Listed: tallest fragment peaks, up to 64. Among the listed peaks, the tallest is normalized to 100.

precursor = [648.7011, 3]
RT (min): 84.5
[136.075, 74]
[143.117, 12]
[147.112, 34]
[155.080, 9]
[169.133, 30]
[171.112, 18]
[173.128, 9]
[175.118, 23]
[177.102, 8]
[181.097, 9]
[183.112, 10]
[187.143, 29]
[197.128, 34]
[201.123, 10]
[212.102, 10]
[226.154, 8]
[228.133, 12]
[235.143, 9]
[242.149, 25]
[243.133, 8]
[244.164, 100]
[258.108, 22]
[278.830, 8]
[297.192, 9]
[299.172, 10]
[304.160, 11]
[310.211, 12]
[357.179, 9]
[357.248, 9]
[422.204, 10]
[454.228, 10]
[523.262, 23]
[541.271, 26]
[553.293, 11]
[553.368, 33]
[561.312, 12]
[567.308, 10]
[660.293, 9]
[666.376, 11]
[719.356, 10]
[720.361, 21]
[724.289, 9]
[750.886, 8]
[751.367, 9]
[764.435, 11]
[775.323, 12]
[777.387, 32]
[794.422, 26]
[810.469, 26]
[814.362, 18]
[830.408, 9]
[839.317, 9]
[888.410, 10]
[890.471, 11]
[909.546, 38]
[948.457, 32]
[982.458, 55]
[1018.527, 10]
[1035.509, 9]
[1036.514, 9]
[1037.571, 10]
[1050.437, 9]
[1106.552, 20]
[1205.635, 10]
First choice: IQNQGPVGLQVQEPVIPK
How sure: 99%
Calculated mass: 1943.0840 Da
Precursor mass error: -1.3 ppm
Explained intensity: 34%
Cleavages seen: 7 of 17
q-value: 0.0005
Source protein: Uncharacterized protein (MEDL_8037, A0A8S3Q7S3)
Residues the ladder does not order: I1-Q2, N3-G5, P6-V11, Q12-E13, P14-V15
Marked peaks: y2 = 244.164; y1 = 147.112; y5 = 553.368; b8-NH3 = 777.387; y7 = 810.469; b5 = 541.271; b2 = 242.149; b5-H2O = 523.262; b7-NH3 = 720.361; internal PVI = 310.211; b9-NH3 = 890.471; b10-NH3 = 1018.527; internal GLQ = 299.172; internal VQEP = 454.228; y3 = 357.248; y2-H2O = 226.154

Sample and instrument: Species: Mytilus edulis. Experimental condition: material: digestive gland mitochondria; extract: phosphoprotein enrichment; treatment: hypoxia-reoxygenation (10 min anoxia, 15 min reoxygenation). Protease: trypsin. Acquisition instrument: Q Exactive.